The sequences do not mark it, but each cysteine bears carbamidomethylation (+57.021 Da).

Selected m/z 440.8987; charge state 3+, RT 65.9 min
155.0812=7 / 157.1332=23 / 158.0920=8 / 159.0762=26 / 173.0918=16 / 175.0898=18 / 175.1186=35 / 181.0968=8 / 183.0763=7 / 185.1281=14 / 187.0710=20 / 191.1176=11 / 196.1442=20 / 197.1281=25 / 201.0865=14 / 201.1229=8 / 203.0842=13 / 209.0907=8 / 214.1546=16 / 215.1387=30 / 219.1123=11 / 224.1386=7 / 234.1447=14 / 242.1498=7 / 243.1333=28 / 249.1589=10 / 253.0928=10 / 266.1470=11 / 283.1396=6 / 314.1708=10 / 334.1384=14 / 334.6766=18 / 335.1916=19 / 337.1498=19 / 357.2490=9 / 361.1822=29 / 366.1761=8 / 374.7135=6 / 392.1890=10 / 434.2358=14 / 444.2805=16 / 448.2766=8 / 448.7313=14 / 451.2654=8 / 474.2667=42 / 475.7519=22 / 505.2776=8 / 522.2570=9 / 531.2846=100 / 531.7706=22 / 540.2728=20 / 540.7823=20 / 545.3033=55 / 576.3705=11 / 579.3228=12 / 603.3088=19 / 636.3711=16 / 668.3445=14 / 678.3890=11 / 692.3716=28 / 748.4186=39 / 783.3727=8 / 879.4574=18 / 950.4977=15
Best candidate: GAIEAMGDKITSK (99%)
Modifications: none | Molecular formula: C55H97N15O20S | Precursor mass error: -0.9 ppm | Share of listed intensity explained: 19% | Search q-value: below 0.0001 | Source protein: Propionyl-CoA carboxylase alpha chain (pccA, Q5LUF3) | Protein positions: 108-120
Peaks accounted for:
155.0812=7 "none" / 157.1332=23 "none" / 158.0920=8 "none" / 159.0762=26 "none" / 173.0918=16 "none" / 175.0898=18 "none" / 175.1186=35 "none" / 181.0968=8 "none" / 183.0763=7 "none" / 185.1281=14 "none" / 187.0710=20 "none" / 191.1176=11 "none" / 196.1442=20 "none" / 197.1281=25 "none" / 201.0865=14 "none" / 201.1229=8 "none" / 203.0842=13 "none" / 209.0907=8 "none" / 214.1546=16 "a3" / 215.1387=30 "none" / 219.1123=11 "none" / 224.1386=7 "b3-H2O" / 234.1447=14 "y2" / 242.1498=7 "b3" / 243.1333=28 "none" / 249.1589=10 "none" / 253.0928=10 "none" / 266.1470=11 "none" / 283.1396=6 "none" / 314.1708=10 "internal AIE" / 334.1384=14 "none" / 334.6766=18 "none" / 335.1916=19 "y3" / 337.1498=19 "none" / 357.2490=9 "none" / 361.1822=29 "none" / 366.1761=8 "none" / 374.7135=6 "y7^2" / 392.1890=10 "none" / 434.2358=14 "none" / 444.2805=16 "none" / 448.2766=8 "y4" / 448.7313=14 "none" / 451.2654=8 "none" / 474.2667=42 "none" / 475.7519=22 "y9^2" / 505.2776=8 "none" / 522.2570=9 "none" / 531.2846=100 "none" / 531.7706=22 "none" / 540.2728=20 "y10^2" / 540.7823=20 "none" / 545.3033=55 "none" / 576.3705=11 "y5" / 579.3228=12 "none" / 603.3088=19 "none" / 636.3711=16 "none" / 668.3445=14 "none" / 678.3890=11 "none" / 692.3716=28 "none" / 748.4186=39 "y7" / 783.3727=8 "none" / 879.4574=18 "y8" / 950.4977=15 "y9"

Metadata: Species in the dataset: Alteromonas macleodii and Ruegeria pomeroyi DSS-3. Recorded for this sample: strain: DSS-3; material: cells; medium: acetate. Digestion protease: trypsin. Instrument for these spectra: Orbitrap Fusion.